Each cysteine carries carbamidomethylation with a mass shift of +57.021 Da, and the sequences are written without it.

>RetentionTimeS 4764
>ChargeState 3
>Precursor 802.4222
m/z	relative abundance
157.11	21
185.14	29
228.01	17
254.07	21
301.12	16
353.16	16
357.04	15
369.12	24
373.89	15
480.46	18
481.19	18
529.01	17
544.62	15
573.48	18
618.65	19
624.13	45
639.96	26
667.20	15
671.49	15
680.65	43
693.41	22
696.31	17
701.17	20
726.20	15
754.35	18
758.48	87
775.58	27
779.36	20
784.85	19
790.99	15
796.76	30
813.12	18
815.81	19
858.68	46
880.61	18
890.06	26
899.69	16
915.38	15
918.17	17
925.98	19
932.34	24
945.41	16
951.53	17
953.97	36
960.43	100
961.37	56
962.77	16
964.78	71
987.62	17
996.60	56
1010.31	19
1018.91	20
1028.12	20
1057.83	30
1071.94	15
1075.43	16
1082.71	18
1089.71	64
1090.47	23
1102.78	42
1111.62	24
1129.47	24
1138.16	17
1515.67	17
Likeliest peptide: LNGEEM[+15.9949]SIGVITGKPVAFGGSLGR (firm, 99%)
Chemical formula: C104H173N29O34S
Monoisotopic mass: 2404.2420 Da
Precursor mass error: +1.1 ppm
Protein's organism: Filifactor alocis
Measured neutral mass: 2404.245 Da
Annotation: 157.11 is y1-18, 228.01 is b2, 573.48 is y12(2+), 624.13 is y13(2+), 671.49 is y14-18(2+), 680.65 is y14(2+), 693.41 is y7, 758.48 is y16(2+), 796.76 is precursor-18(3+), 858.68 is y18(2+), 932.34 is y19(2+), 960.43 is y10, 961.37 is y10+i, 987.62 is b20(2+) or y20-18(2+), 996.60 is y20(2+), 1089.71 is y22(2+), 1515.67 is y16

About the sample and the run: Source organism: Filifactor alocis. Conditions of this sample: material: cells; medium: fastidious anaerobe agar; time: 3 days; extract: tryptic digest (PreOmics iST). Proteolytic enzyme: trypsin. Precursors were fragmented using HCD; instrument: Orbitrap Fusion. The fragment scans are low resolution (about ±0.5 m/z).